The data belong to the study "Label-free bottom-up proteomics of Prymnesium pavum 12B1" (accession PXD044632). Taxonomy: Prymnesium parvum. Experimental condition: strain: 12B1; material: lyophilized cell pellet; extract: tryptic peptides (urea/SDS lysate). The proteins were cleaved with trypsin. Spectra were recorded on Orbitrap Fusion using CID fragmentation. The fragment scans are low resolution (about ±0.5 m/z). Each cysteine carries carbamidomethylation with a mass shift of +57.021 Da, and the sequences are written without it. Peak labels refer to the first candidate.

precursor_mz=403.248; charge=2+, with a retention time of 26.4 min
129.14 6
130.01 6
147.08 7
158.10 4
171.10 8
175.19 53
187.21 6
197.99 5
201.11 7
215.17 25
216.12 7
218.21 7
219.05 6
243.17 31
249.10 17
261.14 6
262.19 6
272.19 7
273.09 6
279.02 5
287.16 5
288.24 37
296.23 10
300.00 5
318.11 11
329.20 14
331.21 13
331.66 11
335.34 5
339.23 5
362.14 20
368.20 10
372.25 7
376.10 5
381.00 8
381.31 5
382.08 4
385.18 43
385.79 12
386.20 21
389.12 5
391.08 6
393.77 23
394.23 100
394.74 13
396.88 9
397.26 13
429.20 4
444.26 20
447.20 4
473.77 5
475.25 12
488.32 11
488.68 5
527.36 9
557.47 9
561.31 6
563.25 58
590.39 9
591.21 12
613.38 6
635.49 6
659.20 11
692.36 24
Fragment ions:
| m/z | ion |
|---|---|
| 175.19 | y1 +R |
| 331.21 | y3 +VG |
| 444.26 | y4 +I |
| 591.21 | y5 +F |
| 296.23 | y5²⁺ |
| 215.17 | b2 +TL |
| 362.14 | b3 +F |
| 475.25 | b4 +I |
| 158.10 | y1-NH3 |
| 613.38 | b6-H2O |
| 187.21 | a2 |
| 394.23 | precursor-H2O²⁺ |
Likeliest peptide: TLFIVGR, 0.40; or TIFLVGR, 0.40
The I/L forms fit the peaks equally well.
Measured neutral mass: 804.481 Da